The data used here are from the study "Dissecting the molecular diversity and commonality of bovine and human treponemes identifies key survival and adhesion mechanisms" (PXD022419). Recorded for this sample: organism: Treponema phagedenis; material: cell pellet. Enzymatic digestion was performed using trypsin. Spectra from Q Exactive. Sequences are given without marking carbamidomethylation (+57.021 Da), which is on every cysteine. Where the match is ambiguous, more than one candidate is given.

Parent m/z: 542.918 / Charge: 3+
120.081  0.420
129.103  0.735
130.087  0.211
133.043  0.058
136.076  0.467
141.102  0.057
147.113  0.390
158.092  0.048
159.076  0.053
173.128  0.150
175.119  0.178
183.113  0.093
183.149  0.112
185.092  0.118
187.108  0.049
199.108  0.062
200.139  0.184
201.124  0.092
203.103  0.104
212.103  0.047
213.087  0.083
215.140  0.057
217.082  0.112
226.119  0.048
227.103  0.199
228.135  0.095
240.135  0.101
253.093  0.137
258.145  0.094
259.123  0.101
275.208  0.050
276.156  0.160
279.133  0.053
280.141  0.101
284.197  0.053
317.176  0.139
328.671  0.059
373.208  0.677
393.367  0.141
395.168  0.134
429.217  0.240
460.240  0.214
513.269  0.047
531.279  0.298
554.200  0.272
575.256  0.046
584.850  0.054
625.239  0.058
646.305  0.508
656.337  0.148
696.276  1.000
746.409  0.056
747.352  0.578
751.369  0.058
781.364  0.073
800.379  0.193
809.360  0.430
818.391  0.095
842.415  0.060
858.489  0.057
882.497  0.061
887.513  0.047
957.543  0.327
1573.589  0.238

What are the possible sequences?
AAHDWDLATDASPEK, 99%

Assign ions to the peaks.
147.113: y_1; 276.156: y_2; 373.208: y_3; 187.108: y_3++; 460.240: y_4; 531.279: y_5; 646.305: y_6; 747.352: y_7; 818.391: y_8; 280.141: b_3; 395.168: b_4; 696.276: b_6; 809.360: b_7; 129.103: y_1-H2O; 130.087: y_1-NH3; 258.145: y_2-H2O; 513.269: y_5-H2O; 800.379: y_8-H2O; 575.256: b_11-H2O++; 781.364: a_7; 159.076: AS internal; 185.092: SP internal; 199.108: PE-CO internal; 217.082: TD internal; 227.103: PE internal; 253.093: HD internal; 554.200: HDWD internal

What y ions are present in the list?
y1, y2, y3, y4, y5, y6, y7 and y8.

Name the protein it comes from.
HDIG domain protein (TPHV1_160056, A0A0B7GWA4, Treponema phagedenis), residues 41 to 55 (other genes whose proteins hold it: 1).

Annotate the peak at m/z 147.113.
m/z: 147.113 | Ion: y_1 | Description: the last residue (K), charge 1+